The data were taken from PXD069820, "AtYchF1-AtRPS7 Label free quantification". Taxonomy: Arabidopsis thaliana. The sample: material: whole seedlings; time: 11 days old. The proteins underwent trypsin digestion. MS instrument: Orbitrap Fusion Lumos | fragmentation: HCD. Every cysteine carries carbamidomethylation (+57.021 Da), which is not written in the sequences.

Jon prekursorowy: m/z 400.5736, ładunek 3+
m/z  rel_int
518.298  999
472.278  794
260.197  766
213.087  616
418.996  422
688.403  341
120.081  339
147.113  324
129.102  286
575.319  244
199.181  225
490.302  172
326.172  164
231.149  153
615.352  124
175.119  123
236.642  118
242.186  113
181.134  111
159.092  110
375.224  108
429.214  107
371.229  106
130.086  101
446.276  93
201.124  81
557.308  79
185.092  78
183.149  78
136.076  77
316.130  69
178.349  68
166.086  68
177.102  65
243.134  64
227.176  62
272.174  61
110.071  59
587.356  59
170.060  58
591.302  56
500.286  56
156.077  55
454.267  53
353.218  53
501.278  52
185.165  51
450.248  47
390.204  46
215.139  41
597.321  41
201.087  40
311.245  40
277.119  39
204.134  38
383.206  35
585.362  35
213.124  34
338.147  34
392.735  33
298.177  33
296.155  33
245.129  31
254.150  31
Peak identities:
mz,ion
147.113,y1 +K
260.197,y2 +I
375.224,y3 +D
472.278,y4 +P
236.642,y4++
585.362,y5 +L
242.186,b2 +KI
371.229,b3 +E
518.298,b4 +F
615.352,b5 +P
129.102,y1-H2O
130.086,y1-NH3
454.267,y4-H2O
353.218,b3-H2O
500.286,b4-H2O
490.302,a4
587.356,a5
185.092,int. PD-CO
213.087,int. PD
215.139,int. IE-CO
243.134,int. IE
245.129,int. FP
277.119,int. EF
326.172,int. LPD
390.204,int. IEF
120.081,imm. F
Best candidate: KIEFPLPDIK (99%)
PTMs: none
Calculated mass: 1198.6962 Da
Precursor mass error: +2.3 ppm
Explained intensity: 63%
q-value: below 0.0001
Order taken from the database: K1-I2